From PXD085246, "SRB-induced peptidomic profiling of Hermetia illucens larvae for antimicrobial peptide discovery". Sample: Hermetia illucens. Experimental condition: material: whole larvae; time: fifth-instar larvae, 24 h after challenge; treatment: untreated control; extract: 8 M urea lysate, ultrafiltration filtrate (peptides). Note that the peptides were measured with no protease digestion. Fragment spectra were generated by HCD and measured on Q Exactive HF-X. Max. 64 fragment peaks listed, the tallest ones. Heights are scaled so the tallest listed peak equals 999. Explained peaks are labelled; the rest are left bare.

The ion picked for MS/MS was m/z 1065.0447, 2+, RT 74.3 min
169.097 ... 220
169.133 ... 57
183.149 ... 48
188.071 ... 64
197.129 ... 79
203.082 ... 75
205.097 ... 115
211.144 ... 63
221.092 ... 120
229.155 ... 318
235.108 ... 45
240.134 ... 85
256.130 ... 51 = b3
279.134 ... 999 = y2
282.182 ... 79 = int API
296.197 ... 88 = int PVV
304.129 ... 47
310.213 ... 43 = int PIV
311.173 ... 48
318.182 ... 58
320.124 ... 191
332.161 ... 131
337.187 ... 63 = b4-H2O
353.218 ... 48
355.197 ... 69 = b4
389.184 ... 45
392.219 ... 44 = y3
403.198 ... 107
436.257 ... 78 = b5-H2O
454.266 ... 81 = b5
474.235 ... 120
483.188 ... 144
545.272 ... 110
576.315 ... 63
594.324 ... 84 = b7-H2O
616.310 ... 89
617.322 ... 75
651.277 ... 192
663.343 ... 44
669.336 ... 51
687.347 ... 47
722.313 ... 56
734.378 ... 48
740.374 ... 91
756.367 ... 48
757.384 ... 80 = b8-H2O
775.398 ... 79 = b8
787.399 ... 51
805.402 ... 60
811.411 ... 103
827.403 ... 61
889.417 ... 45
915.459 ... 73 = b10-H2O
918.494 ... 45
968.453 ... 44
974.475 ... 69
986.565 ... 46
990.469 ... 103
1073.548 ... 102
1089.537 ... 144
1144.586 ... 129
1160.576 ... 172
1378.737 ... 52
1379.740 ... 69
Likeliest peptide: SAPVVSAYSAPIVSSYSALPY
ID confidence: fairly high
Alternatives: -
Calculated mass: 2128.0728 Da
Share of listed intensity explained: 30%
Bond coverage: 6 of 20
Protein match: Uncharacterized protein (HERILL_LOCUS4050, A0A7R8UHV2)
Order not shown by the fragments: S1-P3, S6-Y8, S9-A18, P20-Y21